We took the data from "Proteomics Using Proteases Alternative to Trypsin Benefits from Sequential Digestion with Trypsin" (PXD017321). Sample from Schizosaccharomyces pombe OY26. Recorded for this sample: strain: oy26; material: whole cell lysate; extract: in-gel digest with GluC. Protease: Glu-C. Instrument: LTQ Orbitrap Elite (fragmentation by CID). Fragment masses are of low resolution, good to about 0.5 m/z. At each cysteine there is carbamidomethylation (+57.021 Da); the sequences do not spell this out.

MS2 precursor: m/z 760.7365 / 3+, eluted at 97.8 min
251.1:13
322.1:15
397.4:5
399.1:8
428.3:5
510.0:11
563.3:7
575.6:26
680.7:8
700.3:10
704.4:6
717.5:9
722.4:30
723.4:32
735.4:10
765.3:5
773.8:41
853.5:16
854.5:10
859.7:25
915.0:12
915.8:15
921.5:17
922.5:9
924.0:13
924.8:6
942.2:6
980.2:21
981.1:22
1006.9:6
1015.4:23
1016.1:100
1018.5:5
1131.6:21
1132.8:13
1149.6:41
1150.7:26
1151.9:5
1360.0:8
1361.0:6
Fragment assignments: b2 251.1; b3 322.1; y4 399.1; b9^2+ or y14-H2O^3+ 510.0; b5 563.3; y11^2+ 575.6; y13^2+ 680.7; y7-H2O 704.4; y7 722.4; y20^3+ 723.4; b7 735.4; y14^2+ 773.8; y8 853.5; y8 isotope 854.5; y16^2+ 859.7; b8 921.5; b8 isotope 922.5; y18^2+ 980.2; y19^2+ 1015.4; b9 1018.5; b10 1131.6; b10 isotope 1132.8; y11 1149.6; y11 isotope 1150.7
Matches:
#1 LHALQGDWPLPAKMPLIGGHE (confidence 99%)
PTMs: none
Calculated mass: 2279.1885 Da
Error: -0.4 ppm
Bond coverage: 11 of 20
Taxon: Schizosaccharomyces pombe
Cleavage: one end was not made by the enzyme
Order not shown by the fragments: L4-Q5, G6-D7, P11-K13, P15-I17, G18-E21